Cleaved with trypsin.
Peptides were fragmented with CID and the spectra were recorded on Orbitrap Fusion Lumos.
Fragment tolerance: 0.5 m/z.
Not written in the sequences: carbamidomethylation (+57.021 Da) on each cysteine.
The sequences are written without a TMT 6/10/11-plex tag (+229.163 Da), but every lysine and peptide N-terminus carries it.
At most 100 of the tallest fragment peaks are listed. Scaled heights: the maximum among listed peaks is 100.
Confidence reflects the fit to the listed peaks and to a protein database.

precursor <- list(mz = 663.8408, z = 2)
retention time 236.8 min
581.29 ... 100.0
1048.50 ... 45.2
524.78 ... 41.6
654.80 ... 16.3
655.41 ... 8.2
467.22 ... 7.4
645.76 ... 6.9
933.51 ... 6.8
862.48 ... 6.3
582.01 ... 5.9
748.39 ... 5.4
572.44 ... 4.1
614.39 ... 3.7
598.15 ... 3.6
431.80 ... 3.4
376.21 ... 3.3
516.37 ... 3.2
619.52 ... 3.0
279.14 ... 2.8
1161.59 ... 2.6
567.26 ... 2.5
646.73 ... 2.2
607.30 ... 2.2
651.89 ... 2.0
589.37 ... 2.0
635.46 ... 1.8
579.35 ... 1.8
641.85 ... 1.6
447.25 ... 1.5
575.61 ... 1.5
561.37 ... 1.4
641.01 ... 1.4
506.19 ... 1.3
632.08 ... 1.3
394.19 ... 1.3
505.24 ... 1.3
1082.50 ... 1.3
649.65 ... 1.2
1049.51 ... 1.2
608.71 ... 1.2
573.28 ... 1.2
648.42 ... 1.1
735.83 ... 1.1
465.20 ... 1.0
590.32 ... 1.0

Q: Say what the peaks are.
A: 1048.50 b7, 654.80 precursor-H2O^2+, 933.51 b6, 862.48 b5, 748.39 b4, 376.21 y3-H2O, 279.14 y2, 1161.59 b8, 607.30 a3, 394.19 y3, 1049.51 b7 isotope

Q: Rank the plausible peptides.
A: FEELNADLF (secure)

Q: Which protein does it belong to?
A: Heat shock cognate 71 kDa protein (Hspa8, P63018), residues 302 to 310 (shared; other genes: 6).

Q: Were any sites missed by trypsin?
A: Missed sites: 0.

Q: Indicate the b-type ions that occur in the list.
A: b4, b5, b6, b7 and b8.